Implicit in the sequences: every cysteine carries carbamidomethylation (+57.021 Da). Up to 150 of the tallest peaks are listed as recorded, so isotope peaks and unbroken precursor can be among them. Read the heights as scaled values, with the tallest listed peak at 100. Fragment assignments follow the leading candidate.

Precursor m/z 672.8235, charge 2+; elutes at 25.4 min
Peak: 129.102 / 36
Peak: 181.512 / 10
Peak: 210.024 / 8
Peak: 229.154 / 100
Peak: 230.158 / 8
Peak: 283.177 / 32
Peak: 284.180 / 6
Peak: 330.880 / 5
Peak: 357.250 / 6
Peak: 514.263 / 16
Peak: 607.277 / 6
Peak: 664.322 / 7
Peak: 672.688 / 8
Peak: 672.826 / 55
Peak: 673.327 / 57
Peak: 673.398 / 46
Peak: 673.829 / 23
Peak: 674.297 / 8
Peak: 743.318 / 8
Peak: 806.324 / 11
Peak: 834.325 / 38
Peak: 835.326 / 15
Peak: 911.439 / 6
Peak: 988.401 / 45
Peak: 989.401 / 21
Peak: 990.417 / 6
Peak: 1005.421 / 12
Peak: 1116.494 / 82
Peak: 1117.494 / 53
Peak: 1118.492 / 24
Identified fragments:
m/z 229.154: y2 +PL
m/z 357.250: y3 +K
m/z 514.263: b4
m/z 834.325: b6 +CC
m/z 988.401: b8 +PG
m/z 1116.494: b9 +K
m/z 607.277: b10^2+ +P
m/z 806.324: a6
m/z 672.826: prec^2+
m/z 283.177: internal PGK
m/z 230.158: y2 13C
m/z 284.180: internal PGK 13C
m/z 673.327: prec^2+ 13C
m/z 673.829: prec^2+ 13C2
m/z 835.326: b6 13C
m/z 989.401: b8 13C
m/z 1117.494: b9 13C
m/z 1118.492: b9 13C2
Candidate peptides:
* IREDCCPGKPL 0.99
PTMs: only the fixed ones; Elemental formula: C55H93N17O18S2; Monoisotopic mass: 1343.6326 Da; Share of listed intensity explained: 79%; Backbone bonds with an ion: 5 of 10; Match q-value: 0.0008; From protein: Leucine--tRNA ligase, cytoplasmic (LARS1, Q9P2J5); Position in protein: 1048-1058; Organism: Homo sapiens; Precursor neutral mass: 1343.632 Da; Specificity: one end was not made by the enzyme; Order taken from the database: I1-D4, P7-G8

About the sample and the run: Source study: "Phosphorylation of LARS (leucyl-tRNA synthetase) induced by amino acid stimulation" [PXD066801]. organism=Homo sapiens. Conditions of this sample: strain: HEK293T; material: cells; genotype: overexpression of FLAG-tagged LARS; extract: anti-FLAG affinity purification, in-gel digest of LARS band. The digestion used trypsin. Instrument = Orbitrap Eclipse.